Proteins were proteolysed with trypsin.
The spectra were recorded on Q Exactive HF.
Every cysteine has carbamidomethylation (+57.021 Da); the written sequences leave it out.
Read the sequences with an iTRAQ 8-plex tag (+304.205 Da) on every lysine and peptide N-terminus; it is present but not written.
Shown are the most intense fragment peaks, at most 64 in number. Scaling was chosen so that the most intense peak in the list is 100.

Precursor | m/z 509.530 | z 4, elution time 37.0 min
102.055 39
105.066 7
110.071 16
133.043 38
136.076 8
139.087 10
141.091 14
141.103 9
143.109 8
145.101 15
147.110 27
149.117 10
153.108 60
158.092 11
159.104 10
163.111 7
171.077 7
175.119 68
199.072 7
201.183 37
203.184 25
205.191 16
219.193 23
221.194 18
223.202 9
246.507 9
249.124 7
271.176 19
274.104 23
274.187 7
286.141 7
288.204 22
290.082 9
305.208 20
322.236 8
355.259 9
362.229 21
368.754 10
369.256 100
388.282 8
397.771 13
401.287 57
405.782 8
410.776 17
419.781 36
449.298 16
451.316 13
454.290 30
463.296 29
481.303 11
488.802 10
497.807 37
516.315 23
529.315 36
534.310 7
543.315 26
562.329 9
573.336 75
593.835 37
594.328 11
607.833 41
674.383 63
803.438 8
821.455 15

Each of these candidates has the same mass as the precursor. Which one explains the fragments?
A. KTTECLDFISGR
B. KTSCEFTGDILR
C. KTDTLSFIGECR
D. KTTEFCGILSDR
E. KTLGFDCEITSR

B: KTSCEFTGDILR.

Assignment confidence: 0.99
Peak identities: b(1)^2+ (369.256) | y(5) (573.336) | y(1) (175.119) | y(6) (674.383) | y(3) (401.287) | b(5)^2+ (607.833) | imm E (102.055) | imm C(cam) (133.043) | b(2)^2+ (419.781) | b(3)-H2O^2+ (454.290) | b(3)^2+ (463.296) | b(4)^2+ (543.315) | int(TGD) (274.104) | y(4) (516.315) | y(2) (288.204) | y(2)-NH3 (271.176) | b(2)-H2O^2+ (410.776) | y(7) (821.455) | y(1)-NH3 (158.092) | int(CE) (290.082) | y(7)-H2O (803.438) | b(4)-H2O^2+ (534.310) | int(GDI) (286.141) | int(FT) (249.124)